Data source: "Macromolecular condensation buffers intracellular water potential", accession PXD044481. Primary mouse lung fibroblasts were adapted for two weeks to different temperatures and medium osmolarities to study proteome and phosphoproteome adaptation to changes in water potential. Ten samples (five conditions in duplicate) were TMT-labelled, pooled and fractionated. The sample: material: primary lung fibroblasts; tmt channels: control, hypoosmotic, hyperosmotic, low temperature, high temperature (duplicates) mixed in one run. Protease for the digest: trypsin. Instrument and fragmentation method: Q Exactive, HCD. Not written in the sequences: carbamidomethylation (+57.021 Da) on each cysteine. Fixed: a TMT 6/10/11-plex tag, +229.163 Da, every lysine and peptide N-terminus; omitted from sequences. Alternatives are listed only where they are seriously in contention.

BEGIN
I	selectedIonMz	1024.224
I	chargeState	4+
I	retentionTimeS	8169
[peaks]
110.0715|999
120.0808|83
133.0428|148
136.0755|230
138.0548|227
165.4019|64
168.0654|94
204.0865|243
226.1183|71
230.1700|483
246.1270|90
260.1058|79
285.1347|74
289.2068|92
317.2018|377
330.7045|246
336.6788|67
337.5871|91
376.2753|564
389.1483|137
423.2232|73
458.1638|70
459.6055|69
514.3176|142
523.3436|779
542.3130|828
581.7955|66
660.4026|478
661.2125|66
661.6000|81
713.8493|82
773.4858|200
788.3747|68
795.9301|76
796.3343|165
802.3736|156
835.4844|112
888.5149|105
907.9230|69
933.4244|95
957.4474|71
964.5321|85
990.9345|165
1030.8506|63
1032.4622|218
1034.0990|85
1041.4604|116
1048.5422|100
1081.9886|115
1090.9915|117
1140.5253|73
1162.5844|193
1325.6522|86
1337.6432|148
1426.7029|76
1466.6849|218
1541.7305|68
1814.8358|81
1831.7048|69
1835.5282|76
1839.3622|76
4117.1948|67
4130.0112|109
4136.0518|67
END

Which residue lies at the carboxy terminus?
Lysine (K)

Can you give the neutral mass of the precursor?
The m/z less the proton mass (1.00728), all multiplied by 4, is 4092.867 Da.

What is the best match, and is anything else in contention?
SPQPPVEEEDEHFDDTVVCLDTYNCDLHFK (confident)

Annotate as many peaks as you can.
y1	376.2753
y2	523.3436
y3	660.4026
y3(2+)	330.7045
y4	773.4858
y5	888.5149
y6	1048.5422
y7	1162.5844
y7(2+)	581.7955
y8	1325.6522
y9	1426.7029
y9(2+)	713.8493
y10	1541.7305
y12	1814.8358
y12(2+)	907.9230
y13(2+)	957.4474
b1	317.2018
b3	542.3130
b6	835.4844
b7	964.5321
b10	1337.6432
b11	1466.6849
b12(2+)	802.3736
b14(2+)	933.4244
b15(2+)	990.9345
b16(2+)	1041.4604
b17(2+)	1090.9915
b18(2+)	1140.5253
b16-H2O(2+)	1032.4622
b17-H2O(2+)	1081.9886
a1	289.2068
a3	514.3176
internal-PQ	226.1183
internal-VC	260.1058
internal-HF	285.1347
internal-CLD	389.1483
internal-PPVE	423.2232
imm. H	110.0715
imm. F	120.0808
imm. C(cam)	133.0428
imm. Y	136.0755
cleaved tag	230.1700

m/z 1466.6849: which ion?
Assignment for m/z 1466.6849: b11, i.e. the first 11 residues (SPQPPVEEEDE), charge 1+.

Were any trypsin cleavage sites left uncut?
Count: 0.

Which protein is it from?
Heterogeneous nuclear ribonucleoprotein U (Hnrnpu, Q8VEK3), residues 247 to 276.